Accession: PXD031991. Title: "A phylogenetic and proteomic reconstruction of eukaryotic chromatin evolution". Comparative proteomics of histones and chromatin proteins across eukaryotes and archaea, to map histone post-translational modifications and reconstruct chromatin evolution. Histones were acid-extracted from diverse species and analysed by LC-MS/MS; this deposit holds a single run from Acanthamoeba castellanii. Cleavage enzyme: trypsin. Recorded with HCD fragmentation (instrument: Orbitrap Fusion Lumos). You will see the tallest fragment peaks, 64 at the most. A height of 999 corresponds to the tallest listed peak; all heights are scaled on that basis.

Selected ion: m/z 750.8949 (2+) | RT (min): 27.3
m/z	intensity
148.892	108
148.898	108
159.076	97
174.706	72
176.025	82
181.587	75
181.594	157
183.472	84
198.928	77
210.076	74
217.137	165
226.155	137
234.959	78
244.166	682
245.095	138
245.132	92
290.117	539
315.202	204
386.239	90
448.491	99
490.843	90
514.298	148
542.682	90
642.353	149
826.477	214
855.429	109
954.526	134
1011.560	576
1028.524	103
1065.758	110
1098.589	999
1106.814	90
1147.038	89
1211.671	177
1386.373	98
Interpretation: SAMLSGQK(prop)QQAAPK (0.90)
PTMs: propionylation on K8; Molecular formula: C63H109N19O21S; Monoisotopic mass: 1499.7766 Da; Precursor mass error: -0.9 ppm; Explained intensity: 67%; Bond coverage: 10 of 13; Protein match: Large ribosomal subunit protein uL24 (rpl24p, A0A060HGH2); Residues: 105-118
Interpreted peaks: 244.166 -> y(2) | 315.202 -> y(3) | 386.239 -> y(4) | 514.298 -> y(5) | 642.353 -> y(6) | 826.477 -> y(7) | 1011.560 -> y(9) | 1098.589 -> y(10) | 1211.671 -> y(11) | 159.076 -> b(2) | 290.117 -> b(3) | 226.155 -> y(2)-H2O | 217.137 -> internal ML-CO | 245.132 -> internal ML